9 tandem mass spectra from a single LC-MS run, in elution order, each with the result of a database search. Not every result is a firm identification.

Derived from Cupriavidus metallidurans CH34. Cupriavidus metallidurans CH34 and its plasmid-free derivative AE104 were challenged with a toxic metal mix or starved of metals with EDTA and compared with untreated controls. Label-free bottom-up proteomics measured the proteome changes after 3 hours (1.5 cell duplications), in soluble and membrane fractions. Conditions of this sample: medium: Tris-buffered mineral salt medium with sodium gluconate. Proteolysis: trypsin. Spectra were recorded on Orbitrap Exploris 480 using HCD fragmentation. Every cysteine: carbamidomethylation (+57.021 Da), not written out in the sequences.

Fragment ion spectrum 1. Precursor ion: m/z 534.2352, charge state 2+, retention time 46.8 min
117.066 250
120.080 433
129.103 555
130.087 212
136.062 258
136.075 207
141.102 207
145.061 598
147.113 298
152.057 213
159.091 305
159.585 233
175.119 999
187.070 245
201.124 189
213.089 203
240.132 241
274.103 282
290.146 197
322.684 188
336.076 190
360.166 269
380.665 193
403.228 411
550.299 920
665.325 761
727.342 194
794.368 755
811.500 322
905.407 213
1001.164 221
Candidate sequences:
1. SGEEDFLDR (secure, 99%)
Calculated monoisotopic mass: 1066.4567 Da | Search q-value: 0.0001 | Residues whose order the peaks leave open: S1-G2
Fragment assignments: 117.07 a2 | 120.08 imm(F) | 145.06 b2 | 175.12 y1 | 187.07 GE internal | 274.10 b3 | 290.15 y2 | 403.23 y3 | 550.30 y4 | 665.33 y5 | 794.37 y6 | 905.41 y7-H2O

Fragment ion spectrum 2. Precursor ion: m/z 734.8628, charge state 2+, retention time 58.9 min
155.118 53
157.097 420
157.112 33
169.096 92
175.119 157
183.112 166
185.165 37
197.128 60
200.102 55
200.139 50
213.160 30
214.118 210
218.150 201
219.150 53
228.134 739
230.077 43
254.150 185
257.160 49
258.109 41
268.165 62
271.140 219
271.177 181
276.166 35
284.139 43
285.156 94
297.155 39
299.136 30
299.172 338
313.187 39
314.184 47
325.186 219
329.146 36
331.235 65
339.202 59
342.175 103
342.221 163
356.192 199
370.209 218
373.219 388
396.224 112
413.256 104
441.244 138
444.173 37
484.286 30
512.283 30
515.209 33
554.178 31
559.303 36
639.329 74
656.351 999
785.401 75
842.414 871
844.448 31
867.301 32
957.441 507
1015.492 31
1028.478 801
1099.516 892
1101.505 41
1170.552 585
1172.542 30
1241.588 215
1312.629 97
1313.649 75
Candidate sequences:
1. GVAAAAADGEPWPTR (secure, 99%)
Calculated monoisotopic mass: 1467.7106 Da | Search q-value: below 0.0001 | Residues whose order the peaks leave open: G1-V2
Fragment assignments: 157.10 b2 | 175.12 y1 | 200.14 a3 | 214.12 AAA internal | 228.13 b3 | 258.11 AAD internal | 271.18 a4 | 276.17 y2 | 284.14 PW internal | 285.16 AAAA internal | 299.17 b4 | 313.19 VAAA internal | 329.15 AAAD internal | 356.19 y3-NH3 | 370.21 b5 | 373.22 y3 | 441.24 b6 | 484.29 a7 | 512.28 b7 | 559.30 y4 | 639.33 y5-NH3 | 656.35 y5 | 785.40 y6 | 842.41 y7 | 957.44 y8 | 1028.48 y9 | 1099.52 y10 | 1170.55 y11 | 1241.59 y12 | 1312.63 y13

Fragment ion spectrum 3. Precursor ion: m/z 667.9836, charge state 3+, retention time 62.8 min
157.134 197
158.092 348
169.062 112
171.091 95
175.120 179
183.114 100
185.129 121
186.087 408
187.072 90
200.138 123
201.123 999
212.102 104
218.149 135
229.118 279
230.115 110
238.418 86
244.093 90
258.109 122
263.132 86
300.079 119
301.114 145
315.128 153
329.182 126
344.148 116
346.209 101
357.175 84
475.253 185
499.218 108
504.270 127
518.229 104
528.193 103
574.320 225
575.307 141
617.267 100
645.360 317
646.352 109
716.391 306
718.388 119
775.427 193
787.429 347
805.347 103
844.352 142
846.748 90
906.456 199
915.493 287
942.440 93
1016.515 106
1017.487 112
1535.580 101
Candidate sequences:
1. DLDDSVGQEQGAAAAVEQAK (secure, 99%)
Calculated monoisotopic mass: 2000.9287 Da | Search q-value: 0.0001 | Residues whose order the peaks leave open: D1-L2, D4-Q10, G11-A12, A19-K20
Fragment assignments: 200.14 y2-H2O | 201.12 a2 | 218.15 y2 | 229.12 b2 | 230.12 QE-CO internal | 258.11 QE internal | 315.13 GQE internal | 329.18 y3-NH3 | 344.15 b3 | 346.21 y3 | 357.18 VEQ internal | 475.25 y4 | 528.19 b5-H2O | 574.32 y5 | 645.36 y6 | 716.39 y7 | 787.43 y8 | 915.49 y10
Likely interfering peptide: NADQMSLADIEK (2+), giving 186.09 b2 | 301.11 b3 | 504.27 y4 | 575.31 y5 | 906.46 y8

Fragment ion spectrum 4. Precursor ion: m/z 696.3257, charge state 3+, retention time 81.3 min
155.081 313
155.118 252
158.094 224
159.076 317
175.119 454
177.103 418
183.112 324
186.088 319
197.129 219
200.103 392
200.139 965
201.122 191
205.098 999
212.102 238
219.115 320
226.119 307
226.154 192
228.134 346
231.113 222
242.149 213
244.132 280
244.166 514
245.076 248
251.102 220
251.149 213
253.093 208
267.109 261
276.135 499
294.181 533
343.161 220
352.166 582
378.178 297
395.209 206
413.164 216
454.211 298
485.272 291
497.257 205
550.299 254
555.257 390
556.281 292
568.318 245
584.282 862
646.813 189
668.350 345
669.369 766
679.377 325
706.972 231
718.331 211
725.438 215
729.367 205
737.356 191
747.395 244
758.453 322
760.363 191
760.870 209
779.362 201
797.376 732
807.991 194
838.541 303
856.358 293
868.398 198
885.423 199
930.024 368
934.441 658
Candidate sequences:
1. FGFAAGTGSGSNVHEITCFK (probable, 90%)
Calculated monoisotopic mass: 2085.9578 Da | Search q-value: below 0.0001 | Residues whose order the peaks leave open: F1-G2, A4-T7, G8-V13, F19-K20
Fragment assignments: 177.10 a2 | 200.10 AAG internal | 205.10 b2 | 276.14 GFA internal | 294.18 y2 | 352.17 b3 | 454.21 y3 | 555.26 y4 | 668.35 y5 | 718.33 y13²⁺ | 779.36 y6-H2O | 797.38 y6 | 868.40 y17²⁺ | 934.44 y7

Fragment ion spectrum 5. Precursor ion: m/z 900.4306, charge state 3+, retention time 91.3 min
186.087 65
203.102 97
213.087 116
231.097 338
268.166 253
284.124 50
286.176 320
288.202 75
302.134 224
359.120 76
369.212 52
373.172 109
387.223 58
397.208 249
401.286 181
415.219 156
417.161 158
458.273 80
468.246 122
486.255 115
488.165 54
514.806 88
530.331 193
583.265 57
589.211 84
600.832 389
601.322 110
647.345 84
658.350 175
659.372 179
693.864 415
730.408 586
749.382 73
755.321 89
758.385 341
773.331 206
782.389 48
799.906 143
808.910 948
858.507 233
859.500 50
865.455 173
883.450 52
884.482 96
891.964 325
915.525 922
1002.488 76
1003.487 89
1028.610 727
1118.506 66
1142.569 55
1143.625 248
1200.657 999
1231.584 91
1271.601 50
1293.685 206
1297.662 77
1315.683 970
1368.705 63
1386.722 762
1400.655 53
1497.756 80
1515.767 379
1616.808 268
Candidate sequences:
1. GQPDPMQTSMGYIPSGPAPLTSHTTK (uncertain, 60%)
Fragment assignments: 186.09 b2 | 647.35 y13²⁺ | 884.48 y8 | 1142.57 y22-H2O²⁺ | 1293.69 y13

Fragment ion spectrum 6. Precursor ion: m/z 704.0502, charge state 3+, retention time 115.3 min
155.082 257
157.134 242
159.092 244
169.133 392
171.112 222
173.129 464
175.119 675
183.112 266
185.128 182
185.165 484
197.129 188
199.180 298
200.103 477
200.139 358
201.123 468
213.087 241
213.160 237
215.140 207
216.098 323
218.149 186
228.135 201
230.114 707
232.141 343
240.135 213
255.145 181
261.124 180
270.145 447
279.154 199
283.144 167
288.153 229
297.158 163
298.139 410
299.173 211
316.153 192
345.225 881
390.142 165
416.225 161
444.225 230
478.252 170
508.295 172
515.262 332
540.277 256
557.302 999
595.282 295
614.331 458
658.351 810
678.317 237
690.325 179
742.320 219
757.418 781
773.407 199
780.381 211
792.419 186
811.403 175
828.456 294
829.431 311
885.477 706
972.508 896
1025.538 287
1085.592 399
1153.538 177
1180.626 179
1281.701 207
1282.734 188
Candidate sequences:
1. AGAMLAVQSPVLSGAVTPDGIR (secure, 99%)
Calculated monoisotopic mass: 2109.1252 Da | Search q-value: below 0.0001 | Residues whose order the peaks leave open: A1-A3, M4-L5, Q8-S9, P10-V11, P18-D19, G20-I21
Fragment assignments: 157.13 LA-CO internal | 169.13 PV-CO internal | 171.11 AV internal | 173.13 LS-CO internal | 175.12 y1 | 183.11 LS-H2O internal | 185.13 LA internal | 185.17 VL-CO internal | 197.13 PV internal | 200.10 b3 | 200.14 VQ-CO internal | 201.12 LS internal | 213.09 PD internal | 213.16 VL internal | 216.10 QS internal | 228.14 VQ internal | 279.15 y5²⁺ | 299.17 AVQ internal | 345.23 y3 | 444.23 b5 | 515.26 b6 | 540.28 y5-NH3 | 557.30 y5 | 614.33 b7 | 658.35 y6 | 757.42 y7 | 811.40 b9-H2O | 828.46 y8 | 829.43 b9 | 885.48 y9 | 972.51 y10 | 1025.54 b11 | 1085.59 y11 | 1281.70 y13

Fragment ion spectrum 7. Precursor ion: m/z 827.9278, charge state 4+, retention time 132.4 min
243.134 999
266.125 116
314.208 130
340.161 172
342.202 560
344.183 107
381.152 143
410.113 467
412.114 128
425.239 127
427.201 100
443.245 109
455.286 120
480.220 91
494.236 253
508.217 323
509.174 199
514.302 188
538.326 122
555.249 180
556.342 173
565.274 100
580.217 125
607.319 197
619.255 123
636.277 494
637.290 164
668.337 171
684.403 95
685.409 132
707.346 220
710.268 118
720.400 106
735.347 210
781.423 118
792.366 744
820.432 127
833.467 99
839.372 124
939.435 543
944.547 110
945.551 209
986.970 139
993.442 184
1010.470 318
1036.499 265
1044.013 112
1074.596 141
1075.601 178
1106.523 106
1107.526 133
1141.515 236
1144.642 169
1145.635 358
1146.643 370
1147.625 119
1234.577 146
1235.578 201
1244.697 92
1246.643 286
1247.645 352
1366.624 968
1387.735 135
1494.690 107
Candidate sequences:
1. LEVLTPQNSQLIIIDHQPQMAFGVQSMDR (secure, 99%)
Calculated monoisotopic mass: 3307.6693 Da | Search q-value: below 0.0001 | Residues whose order the peaks leave open: L1-E2, T5-I12, I13-H16, P18-Q19, S26-R29
Fragment assignments: 243.13 b2 | 266.13 HQ internal | 314.21 a3 | 340.16 PQN internal | 342.20 b3 | 381.15 DHQ internal | 455.29 b4 | 508.22 y4 | 538.33 b5-H2O | 555.25 PQNSQ internal | 619.26 y5-NH3 | 636.28 y5 | 668.34 PQNSQL internal | 735.35 y6 | 792.37 y7 | 939.44 y8 | 986.97 y17²⁺ | 993.44 y9-NH3 | 1010.47 y9 | 1141.52 y10 | 1366.62 y12 | 1494.69 y13
Likely interfering peptide: GVDAHPFDPGLQPISELAAAGFDR (3+), giving 480.22 b5 | 494.24 y4 | 565.27 y5 | 707.35 y7 | 820.43 y8 | 839.37 b8 | 1036.50 y10 | 1106.52 b11 | 1246.64 y12

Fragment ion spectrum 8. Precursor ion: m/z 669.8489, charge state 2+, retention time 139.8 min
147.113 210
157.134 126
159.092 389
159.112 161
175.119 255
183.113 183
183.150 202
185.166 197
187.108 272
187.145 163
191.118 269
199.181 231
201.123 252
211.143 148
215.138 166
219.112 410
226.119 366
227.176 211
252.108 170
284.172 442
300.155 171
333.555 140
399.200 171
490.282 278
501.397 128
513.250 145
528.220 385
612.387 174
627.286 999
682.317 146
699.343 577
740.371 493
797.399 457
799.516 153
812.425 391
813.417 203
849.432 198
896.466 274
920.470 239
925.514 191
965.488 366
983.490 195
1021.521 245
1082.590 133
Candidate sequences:
1. FAVTAMIDLAMR (probable, 90%)
Calculated monoisotopic mass: 1337.6836 Da | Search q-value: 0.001 | Residues whose order the peaks leave open: F1-A2, A5-D8, L9-M11
Fragment assignments: 175.12 y1 | 191.12 a2 | 219.11 b2 | 490.28 y4 | 849.43 b8 | 920.47 y8 | 1021.52 y9
Likely interfering peptide: HFDQVIGVSVLLSVDNHK (3+), giving 147.11 y1 | 284.17 y2 | 528.22 b4 | 627.29 b5 | 699.34 y6 | 740.37 b6 | 797.40 b7 | 812.43 y7 | 896.47 b8 | 925.51 y8 | 983.49 b9

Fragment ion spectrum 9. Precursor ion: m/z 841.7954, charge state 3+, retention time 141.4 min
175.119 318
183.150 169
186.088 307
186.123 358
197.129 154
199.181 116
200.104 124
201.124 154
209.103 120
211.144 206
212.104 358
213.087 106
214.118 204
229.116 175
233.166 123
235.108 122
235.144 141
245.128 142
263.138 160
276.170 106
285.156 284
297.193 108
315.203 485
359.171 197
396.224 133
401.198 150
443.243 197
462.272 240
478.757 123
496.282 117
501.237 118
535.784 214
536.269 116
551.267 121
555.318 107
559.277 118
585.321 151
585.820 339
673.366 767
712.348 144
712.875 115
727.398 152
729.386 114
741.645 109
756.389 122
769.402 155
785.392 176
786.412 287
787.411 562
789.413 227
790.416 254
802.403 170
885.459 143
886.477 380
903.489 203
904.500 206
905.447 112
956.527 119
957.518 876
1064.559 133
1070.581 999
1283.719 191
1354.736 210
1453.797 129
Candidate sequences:
1. DFKPIANVANVANVIAVNPNFPAK (secure, 99%)
Calculated monoisotopic mass: 2522.3645 Da | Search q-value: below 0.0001 | Residues whose order the peaks leave open: D1-N7, P19-N20, P22-K24
Fragment assignments: 183.15 PI-CO internal | 186.09 AN internal | 186.12 NV-CO internal | 201.12 y2-NH3 | 211.14 PI internal | 212.10 NP internal | 214.12 NV internal | 235.11 a2 | 245.13 FP internal | 276.17 FK internal | 285.16 ANV internal | 297.19 y3-H2O | 315.20 y3 | 359.17 PNF internal | 396.22 PIAN internal | 443.24 b8²⁺ | 462.27 y4 | 478.76 b9²⁺ | 535.78 b10²⁺ | 559.28 y5-NH3 | 585.32 b11²⁺ | 673.37 y6 | 727.40 b14²⁺ | 769.40 b7-NH3 | 786.41 b7 | 787.41 y7 | 886.48 y8 | 956.53 b9 | 957.52 y9 | 1070.58 b10 | 1283.72 y12 | 1354.74 b13 | 1453.80 b14